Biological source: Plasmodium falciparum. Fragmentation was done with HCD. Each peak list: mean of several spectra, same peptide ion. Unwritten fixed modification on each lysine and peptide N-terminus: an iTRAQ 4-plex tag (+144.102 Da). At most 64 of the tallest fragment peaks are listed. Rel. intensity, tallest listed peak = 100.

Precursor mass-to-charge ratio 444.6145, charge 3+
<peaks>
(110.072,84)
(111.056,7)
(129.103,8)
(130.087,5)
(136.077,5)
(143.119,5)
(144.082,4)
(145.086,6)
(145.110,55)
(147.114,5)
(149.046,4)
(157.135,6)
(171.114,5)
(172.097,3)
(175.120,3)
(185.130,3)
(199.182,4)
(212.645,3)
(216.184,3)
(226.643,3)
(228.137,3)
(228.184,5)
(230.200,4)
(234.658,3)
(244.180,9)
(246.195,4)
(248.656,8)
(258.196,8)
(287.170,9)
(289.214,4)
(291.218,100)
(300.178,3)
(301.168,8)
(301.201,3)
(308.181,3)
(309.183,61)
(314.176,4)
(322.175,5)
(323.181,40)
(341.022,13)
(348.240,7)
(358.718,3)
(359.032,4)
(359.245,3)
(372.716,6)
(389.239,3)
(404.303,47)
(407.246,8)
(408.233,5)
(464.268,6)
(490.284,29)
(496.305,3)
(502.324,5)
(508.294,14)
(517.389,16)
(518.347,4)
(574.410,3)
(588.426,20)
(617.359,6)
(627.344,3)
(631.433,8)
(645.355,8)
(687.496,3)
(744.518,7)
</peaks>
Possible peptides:
1. VYTHVALIK, 99%
Formula: C58[13C]6H106N14[15N]2O14 | Calculated mass: 1330.8216 Da | Backbone bonds with an ion: 8 of 8 | Protein: P-type sodium-transporting ATPase4 (ATP4, A0A143ZZK9) | Protein positions: 644-652 | Species: Plasmodium falciparum | Residues the ladder does not order: none
Matched peaks:
- 291.218: y1
- 110.072: immonium H
- 145.110: intact tag
- 404.303: y2
- 323.181: b4++
- 490.284: b3-H2O
- 588.426: y4
- 517.389: y3
- 508.294: b3
- 244.180: b1
- 407.246: b2
- 645.355: b4
- 617.359: a4
- 372.716: b5++
- 157.135: AL-CO internal
- 143.119: VA-CO internal
- 171.114: VA internal
- 136.077: immonium Y
- 408.233: b6++
- 314.176: b4-H2O++
- 389.239: b2-H2O
- 185.130: AL internal
- 627.344: b4-H2O
- 687.496: y5
- 216.184: a1